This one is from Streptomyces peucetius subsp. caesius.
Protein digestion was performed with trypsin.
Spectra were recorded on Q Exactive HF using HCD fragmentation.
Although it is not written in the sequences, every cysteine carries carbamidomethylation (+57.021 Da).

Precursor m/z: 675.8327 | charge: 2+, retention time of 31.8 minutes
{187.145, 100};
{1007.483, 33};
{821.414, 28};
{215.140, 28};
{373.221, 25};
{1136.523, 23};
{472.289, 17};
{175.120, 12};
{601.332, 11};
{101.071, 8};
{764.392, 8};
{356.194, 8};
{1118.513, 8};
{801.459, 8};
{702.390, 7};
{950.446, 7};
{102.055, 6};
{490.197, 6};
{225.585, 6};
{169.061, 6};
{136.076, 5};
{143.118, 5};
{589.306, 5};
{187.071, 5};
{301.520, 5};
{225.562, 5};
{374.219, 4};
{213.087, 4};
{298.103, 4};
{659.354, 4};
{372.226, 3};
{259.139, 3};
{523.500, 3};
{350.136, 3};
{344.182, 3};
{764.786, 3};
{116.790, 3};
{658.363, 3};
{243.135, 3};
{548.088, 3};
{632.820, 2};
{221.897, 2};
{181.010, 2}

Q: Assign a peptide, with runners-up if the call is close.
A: TLEGEGYEVPTR
Estimated probability: 0.99

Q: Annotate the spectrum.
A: imm E at 102.055 | imm Y at 136.076 | internal EG-H2O at 169.061 | y1 at 175.120 | internal EG at 187.071 | a2 at 187.145 | b2 at 215.140 | internal LE at 243.135 | y2-NH3 at 259.139 | b3 at 344.182 | internal EGY at 350.136 | y3-NH3 at 356.194 | y3 at 373.221 | y4 at 472.289 | y5 at 601.332 | y6 at 764.392 | y7 at 821.414 | y9 at 1007.483 | y10-H2O at 1118.513 | y10 at 1136.523

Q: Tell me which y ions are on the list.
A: y1, y3, y4, y5, y6, y7, y9 and y10.

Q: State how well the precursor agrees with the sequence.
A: Calculated m/z: 675.8304; error: +3.4 ppm.

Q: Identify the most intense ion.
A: Assignment for m/z 187.145: a2, i.e. the first 2 residues (TL), charge 1+, minus CO.